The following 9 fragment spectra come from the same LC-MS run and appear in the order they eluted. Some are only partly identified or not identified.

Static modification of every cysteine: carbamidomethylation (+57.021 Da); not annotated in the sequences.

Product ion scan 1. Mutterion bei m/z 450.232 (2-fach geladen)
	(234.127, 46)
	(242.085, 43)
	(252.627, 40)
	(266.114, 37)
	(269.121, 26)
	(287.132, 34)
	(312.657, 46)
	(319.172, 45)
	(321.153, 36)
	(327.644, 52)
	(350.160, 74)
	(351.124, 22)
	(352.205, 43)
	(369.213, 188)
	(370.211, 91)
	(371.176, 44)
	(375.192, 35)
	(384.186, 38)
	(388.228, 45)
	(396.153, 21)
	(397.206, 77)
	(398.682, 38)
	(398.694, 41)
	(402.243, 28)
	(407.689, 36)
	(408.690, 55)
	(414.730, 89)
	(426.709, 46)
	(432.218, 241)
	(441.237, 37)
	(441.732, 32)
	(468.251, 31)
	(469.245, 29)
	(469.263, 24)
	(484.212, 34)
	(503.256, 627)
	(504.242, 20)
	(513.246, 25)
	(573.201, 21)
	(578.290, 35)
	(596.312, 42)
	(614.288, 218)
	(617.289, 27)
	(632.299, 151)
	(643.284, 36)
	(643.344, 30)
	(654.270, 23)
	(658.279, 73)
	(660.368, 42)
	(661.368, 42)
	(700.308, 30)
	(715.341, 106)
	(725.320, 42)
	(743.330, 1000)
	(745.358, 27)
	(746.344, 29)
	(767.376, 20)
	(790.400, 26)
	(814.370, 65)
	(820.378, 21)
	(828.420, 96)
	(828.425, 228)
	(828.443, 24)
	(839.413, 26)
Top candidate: ALT[Dehydrated]EAGAER
Estimated confidence: 85%
Formula: C37H62N12O14 | Measured neutral mass: 898.449 Da | Order taken from the database: E8-R9
Annotation: 287.132: y2-NH3 | 369.213: a4 | 375.192: y3 | 397.206: b4 | 432.218: y4 | 468.251: b5 | 503.256: y5 | 578.290: b7-H2O | 596.312: b7 | 614.288: y6-H2O | 632.299: y6 | 715.341: y7 | 828.420: y8

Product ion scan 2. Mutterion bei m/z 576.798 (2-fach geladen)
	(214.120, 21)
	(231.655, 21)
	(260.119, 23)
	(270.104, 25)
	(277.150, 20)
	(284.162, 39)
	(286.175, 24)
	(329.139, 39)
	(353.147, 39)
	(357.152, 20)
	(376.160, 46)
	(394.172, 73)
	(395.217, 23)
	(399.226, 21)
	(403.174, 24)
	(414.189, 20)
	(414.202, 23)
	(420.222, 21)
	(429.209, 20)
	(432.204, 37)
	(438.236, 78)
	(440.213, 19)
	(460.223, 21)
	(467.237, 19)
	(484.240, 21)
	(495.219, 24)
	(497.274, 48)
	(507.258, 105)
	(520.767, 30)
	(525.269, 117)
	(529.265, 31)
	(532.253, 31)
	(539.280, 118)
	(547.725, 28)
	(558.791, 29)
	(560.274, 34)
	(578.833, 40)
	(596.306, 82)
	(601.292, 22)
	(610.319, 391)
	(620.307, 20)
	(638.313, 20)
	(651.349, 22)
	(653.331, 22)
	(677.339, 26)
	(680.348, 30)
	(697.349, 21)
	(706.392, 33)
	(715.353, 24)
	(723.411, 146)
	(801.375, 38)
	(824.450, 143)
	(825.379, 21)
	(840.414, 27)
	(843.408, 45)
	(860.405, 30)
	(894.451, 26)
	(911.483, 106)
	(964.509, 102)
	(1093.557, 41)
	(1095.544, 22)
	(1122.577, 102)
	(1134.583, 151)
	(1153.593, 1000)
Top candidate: ST[Dehydrated]ASTIATYQK
Estimated confidence: 50%
Alternatives: S[Dehydrated]TASTIATYQK - 35%
Same sequence; the site is what is uncertain.
Measured neutral mass: 1151.581 Da
Annotation for the leading candidate: 214.120: a3 | 286.175: TIA internal | 329.139: b4 | 420.222: y3-H2O | 438.236: y3 | 525.269: b6-H2O | 539.280: y4 | 596.306: b7-H2O | 610.319: y5 | 697.349: b8-H2O | 715.353: b8 | 723.411: y6 | 824.450: y7 | 860.405: b9-H2O | 894.451: y8-NH3 | 911.483: y8 | 964.509: y9-H2O

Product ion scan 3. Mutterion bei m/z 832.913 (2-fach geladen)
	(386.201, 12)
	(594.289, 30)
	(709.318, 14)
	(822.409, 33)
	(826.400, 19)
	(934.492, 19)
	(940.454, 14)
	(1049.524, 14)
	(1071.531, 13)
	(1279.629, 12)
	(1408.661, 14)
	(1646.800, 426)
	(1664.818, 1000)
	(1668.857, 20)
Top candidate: QKETQ[Deamidated]DLLNSCTVK
Estimated confidence: 80%
Alternatives: QKETQDLLN[Deamidated]SCTVK - 10%
Same sequence; the site is what is uncertain.
Measured neutral mass: 1663.811 Da
Annotation for the leading candidate: 386.201: b3 | 594.289: y5 | 826.400: b7-H2O | 934.492: y8 | 940.454: b8-NH3 | 1049.524: y9 | 1071.531: b9 | 1279.629: y11 | 1408.661: y12 | 1664.818: precursor

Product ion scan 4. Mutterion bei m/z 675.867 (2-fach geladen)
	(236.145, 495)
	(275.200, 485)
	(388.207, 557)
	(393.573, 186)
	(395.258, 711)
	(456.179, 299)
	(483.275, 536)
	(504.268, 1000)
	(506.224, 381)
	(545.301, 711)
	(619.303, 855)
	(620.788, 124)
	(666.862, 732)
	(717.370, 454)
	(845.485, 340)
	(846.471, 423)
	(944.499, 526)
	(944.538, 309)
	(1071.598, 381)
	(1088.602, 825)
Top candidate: YVGSVILN[Deamidated]DNKK
Estimated confidence: 70%
Alternatives: YVGSVILNDN[Deamidated]KK - 10%
Same sequence; the site is what is uncertain.
Measured neutral mass: 1349.719 Da
Annotation for the leading candidate: 504.268: y4 | 619.303: y5 | 666.862: precursor-H2O^2+ | 845.485: y7 | 944.538: y8 | 1088.602: y10

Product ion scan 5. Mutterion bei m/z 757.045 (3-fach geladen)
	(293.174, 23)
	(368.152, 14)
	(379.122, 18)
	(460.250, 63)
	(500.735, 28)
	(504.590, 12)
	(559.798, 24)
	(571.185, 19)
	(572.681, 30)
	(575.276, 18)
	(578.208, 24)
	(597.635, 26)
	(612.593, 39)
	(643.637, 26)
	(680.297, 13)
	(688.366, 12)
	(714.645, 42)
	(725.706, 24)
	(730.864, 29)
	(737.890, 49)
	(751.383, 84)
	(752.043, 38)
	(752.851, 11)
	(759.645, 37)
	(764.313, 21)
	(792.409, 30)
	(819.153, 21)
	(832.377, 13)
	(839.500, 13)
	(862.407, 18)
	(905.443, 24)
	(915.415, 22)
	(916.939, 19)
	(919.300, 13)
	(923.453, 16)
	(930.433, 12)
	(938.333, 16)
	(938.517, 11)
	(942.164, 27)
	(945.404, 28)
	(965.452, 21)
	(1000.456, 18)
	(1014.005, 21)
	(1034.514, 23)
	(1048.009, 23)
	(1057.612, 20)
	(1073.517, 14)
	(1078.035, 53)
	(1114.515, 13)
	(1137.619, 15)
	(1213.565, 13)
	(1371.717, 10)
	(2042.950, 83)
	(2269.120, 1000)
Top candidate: LLNVKDNTTGVDHTWN[Deamidated]GVER
Estimated confidence: 90%
Formula: C97H153N29O34 | Measured neutral mass: 2268.113 Da | Order taken from the database: K5-G10, V11-H13, T14-W15, G17-E19
Annotation: 460.250: y4 | 575.276: y5 | 643.637: y17^3+ | 862.407: y7 | 905.443: b16^2+ | 915.415: y16^2+ | 1048.009: b19^2+ | 1137.619: b11-H2O | 1213.565: y10 | 2042.950: y18 | 2269.120: precursor

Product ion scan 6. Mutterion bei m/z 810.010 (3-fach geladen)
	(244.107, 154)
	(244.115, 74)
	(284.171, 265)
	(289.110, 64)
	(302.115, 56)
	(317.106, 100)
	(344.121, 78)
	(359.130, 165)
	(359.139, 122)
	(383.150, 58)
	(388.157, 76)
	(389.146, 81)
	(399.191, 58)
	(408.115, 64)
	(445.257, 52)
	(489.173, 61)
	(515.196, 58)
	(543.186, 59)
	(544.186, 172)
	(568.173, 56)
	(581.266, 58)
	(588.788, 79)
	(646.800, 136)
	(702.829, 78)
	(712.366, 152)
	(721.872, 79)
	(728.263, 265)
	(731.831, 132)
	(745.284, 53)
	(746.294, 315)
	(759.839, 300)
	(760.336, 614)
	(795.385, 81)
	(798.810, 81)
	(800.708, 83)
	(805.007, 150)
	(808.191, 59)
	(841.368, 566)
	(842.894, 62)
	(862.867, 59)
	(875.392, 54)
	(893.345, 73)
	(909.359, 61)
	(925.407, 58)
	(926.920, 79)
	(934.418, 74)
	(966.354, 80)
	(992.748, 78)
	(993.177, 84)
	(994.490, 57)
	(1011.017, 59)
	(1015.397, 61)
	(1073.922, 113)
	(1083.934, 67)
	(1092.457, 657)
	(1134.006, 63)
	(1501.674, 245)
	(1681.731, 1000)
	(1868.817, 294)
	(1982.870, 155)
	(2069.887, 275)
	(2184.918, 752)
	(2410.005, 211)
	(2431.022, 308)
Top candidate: GWDSNWYGGNDYGDKLAEDHK via the M+1 peak
Estimated confidence: 90%
Formula: C107H143N29O37 | Measured neutral mass: 2427.008 Da (M+1 peak) | Order taken from the database: G1-W2, S4-N5, N10-K15, L16-E18, H20-K21
Annotation: 244.107: b2 | 284.171: y2 | 302.115: WD internal | 317.106: DSN internal | 344.121: GGND internal | 359.139: b3 | 389.146: WDS internal | 399.191: y3 | 543.186: b5-NH3 | 544.186: b5-NH3 isotope | 581.266: y5-H2O | 702.829: y12^2+ | 712.366: y6 | 746.294: b6 | 759.839: y14^2+ | 760.336: y14^2+ isotope | 841.368: y15^2+ | 909.359: b7 | 925.407: y16-H2O^2+ | 934.418: y16^2+ | 994.490: y9-H2O | 1083.934: y19-NH3^2+ | 1092.457: y19^2+ | 1501.674: y14-NH3 | 1681.731: y15

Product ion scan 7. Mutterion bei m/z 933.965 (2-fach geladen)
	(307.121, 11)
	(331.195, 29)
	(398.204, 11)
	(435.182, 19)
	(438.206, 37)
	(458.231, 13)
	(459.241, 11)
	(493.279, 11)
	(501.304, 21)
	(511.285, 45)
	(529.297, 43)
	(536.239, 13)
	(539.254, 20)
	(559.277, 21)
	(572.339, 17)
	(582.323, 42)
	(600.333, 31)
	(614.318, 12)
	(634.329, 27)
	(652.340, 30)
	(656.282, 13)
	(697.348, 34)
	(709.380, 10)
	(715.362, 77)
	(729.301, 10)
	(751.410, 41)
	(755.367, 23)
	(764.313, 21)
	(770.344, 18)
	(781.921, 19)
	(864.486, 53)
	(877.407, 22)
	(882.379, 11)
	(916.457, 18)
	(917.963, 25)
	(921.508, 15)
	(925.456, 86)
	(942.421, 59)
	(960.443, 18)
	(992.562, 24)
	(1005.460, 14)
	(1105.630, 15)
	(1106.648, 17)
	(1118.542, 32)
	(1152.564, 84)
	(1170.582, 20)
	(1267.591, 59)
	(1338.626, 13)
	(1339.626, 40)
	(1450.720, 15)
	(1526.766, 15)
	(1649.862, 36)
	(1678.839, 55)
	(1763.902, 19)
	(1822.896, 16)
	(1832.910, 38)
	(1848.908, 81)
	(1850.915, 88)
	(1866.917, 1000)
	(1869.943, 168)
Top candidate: TSGLGIADPIATND[Dehydrated]TPEGR
Estimated confidence: 25%
Alternatives: TSGLGIADPIAT[Dehydrated]NDTPEGR - 5%; TSGLGIADPIATNDT[Dehydrated]PEGR - 5%
Same sequence; the site is what is uncertain.
Measured neutral mass: 1865.915 Da
Annotation for the leading candidate: 398.204: b5-H2O | 458.231: y4 | 501.304: a6 | 511.285: b6-H2O | 529.297: b6 | 559.277: y5 | 572.339: a7 | 582.323: b7-H2O | 600.333: b7 | 697.348: b8-H2O | 715.362: b8 | 770.344: y7 | 925.456: precursor-NH3^2+ | 942.421: y9 | 1152.564: y11 | 1267.591: y12 | 1338.626: y13 | 1678.839: y17 | 1866.917: precursor

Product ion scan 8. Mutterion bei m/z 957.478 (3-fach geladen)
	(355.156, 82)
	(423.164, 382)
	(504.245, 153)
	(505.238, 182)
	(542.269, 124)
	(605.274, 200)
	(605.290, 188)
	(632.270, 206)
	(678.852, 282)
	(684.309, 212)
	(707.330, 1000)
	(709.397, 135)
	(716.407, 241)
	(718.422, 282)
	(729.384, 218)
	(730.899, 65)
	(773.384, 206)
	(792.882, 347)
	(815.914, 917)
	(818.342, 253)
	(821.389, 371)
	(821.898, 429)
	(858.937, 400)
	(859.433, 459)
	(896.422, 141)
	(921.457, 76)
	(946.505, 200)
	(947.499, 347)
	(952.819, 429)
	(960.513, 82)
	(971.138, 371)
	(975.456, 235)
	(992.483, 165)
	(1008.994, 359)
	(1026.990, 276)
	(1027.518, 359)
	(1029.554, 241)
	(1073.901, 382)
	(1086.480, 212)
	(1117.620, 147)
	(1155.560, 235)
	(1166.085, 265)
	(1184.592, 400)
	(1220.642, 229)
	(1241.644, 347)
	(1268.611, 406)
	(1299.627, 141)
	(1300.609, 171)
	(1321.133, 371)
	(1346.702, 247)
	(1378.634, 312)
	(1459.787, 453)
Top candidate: KFNLSNEIVANGGLNGSYATITTADGN[Deamidated]K
Estimated confidence: 40%
Measured neutral mass: 2869.412 Da
Annotation: 505.238: y5 | 707.330: y7 | 729.384: b14^2+ | 921.457: y9 | 946.505: b8 | 975.456: y10-NH3 | 992.483: y10 | 1155.560: y11 | 1184.592: y24^2+ | 1299.627: y13

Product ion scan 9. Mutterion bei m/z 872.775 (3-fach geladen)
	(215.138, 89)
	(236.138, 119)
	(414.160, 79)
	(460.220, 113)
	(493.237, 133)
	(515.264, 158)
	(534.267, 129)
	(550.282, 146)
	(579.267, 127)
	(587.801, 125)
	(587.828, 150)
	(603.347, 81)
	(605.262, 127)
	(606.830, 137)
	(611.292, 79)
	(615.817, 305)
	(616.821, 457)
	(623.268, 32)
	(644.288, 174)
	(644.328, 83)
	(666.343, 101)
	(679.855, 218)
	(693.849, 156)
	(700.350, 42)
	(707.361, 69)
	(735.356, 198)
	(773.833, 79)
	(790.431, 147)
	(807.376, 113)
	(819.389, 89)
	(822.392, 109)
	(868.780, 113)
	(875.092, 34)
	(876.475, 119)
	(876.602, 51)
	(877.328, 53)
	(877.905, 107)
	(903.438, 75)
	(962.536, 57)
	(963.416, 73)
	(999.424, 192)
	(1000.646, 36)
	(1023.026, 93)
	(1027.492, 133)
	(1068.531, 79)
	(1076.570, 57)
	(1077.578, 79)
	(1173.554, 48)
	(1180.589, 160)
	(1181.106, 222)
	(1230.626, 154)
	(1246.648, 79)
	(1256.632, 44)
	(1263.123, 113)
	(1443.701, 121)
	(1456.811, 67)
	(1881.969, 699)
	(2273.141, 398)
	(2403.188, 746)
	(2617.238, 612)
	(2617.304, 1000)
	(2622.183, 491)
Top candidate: TLEDYISQSHLVGPN[Deamidated]GSLTQQISK
Estimated confidence: 70%
Measured neutral mass: 2615.303 Da
Annotation: 215.138: b2 | 579.267: b10-NH3^2+ | 603.347: y5 | 615.817: y12^2+ | 693.849: b12^2+ | 707.361: a6 | 735.356: b6 | 790.431: y15^2+ | 819.389: b15-H2O^2+ | 822.392: b7 | 1076.570: y10 | 1230.626: y12 | 1443.701: b13 | 1881.969: y18 | 2273.141: y21

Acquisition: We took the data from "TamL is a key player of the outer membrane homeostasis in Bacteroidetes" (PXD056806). Sample: Flavobacterium johnsoniae. Sample details: medium: CYE medium. Peptides were generated by digestion with trypsin. Note that the instrument was timsTOF Pro.